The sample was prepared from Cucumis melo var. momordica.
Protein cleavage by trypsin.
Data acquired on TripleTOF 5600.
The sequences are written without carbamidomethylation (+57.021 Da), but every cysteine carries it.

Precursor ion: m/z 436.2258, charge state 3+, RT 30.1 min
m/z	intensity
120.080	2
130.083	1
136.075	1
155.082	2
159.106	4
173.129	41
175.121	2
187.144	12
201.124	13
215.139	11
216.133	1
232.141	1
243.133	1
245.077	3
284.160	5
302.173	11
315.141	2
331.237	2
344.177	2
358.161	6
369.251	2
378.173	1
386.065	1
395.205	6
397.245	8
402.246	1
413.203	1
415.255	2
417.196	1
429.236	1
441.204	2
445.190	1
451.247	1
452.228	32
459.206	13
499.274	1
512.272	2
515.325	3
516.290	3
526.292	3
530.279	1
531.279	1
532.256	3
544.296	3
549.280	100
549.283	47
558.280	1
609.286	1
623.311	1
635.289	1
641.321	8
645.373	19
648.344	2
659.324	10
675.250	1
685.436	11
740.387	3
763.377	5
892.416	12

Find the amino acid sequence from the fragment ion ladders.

The precursor ion (m/z 436.2258, charge 3+) has a neutral mass of 1305.656 Da.

y series, read from the C-terminus, starting from water plus a proton (19.018):
y1 175.121: +156.103 = R
y2 232.141: +57.020 = G
y3 395.205: +163.064 = Y
y4 452.228: +57.023 = G
y5 549.280: +97.052 = P
y6 648.344: +99.064 = V
y7 763.377: +115.033 = D
y8 892.416: +129.039 = E
From the last y ion up to MH+: 414.25 = a stretch of undetermined residues

b fragments, read from the N-terminus, starting with one proton (1.007):
b2 201.124: +200.117 = a gap consistent with L/I + S, or T + V
b3 302.173: +101.049 = T
b4 415.255: +113.082 = L/I
b5 544.296: +129.041 = E
b6 659.324: +115.028 = D

Combined: (200.117 Da)TLEDVPGYGR. These steps give only the mass of each gap. Read L as L or I.

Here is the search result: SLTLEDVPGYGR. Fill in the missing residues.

200.117 Da is SL, whose residues add up to 200.116.
Calculated mass 1305.656 Da; observed 1305.656 Da.

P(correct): 99%
Peaks accounted for: 175.12 y1 +R; 232.14 y2 +G; 395.21 y3 +Y; 452.23 y4 +G; 549.28 y5 +P; 648.34 y6 +V; 763.38 y7 +D; 892.42 y8 +E; 201.12 b2 +SL; 302.17 b3 +T; 415.26 b4 +L; 544.30 b5 +E; 659.32 b6 +D; 378.17 y3-NH3; 532.26 y5-NH3; 284.16 b3-H2O; 397.25 b4-H2O; 526.29 b5-H2O; 641.32 b6-H2O; 740.39 b7-H2O; 173.13 a2; 155.08 internal PG; 187.14 internal LT-CO; 215.14 internal LT; 243.13 internal LE; 245.08 internal ED; 358.16 internal LED; 136.08 imm Y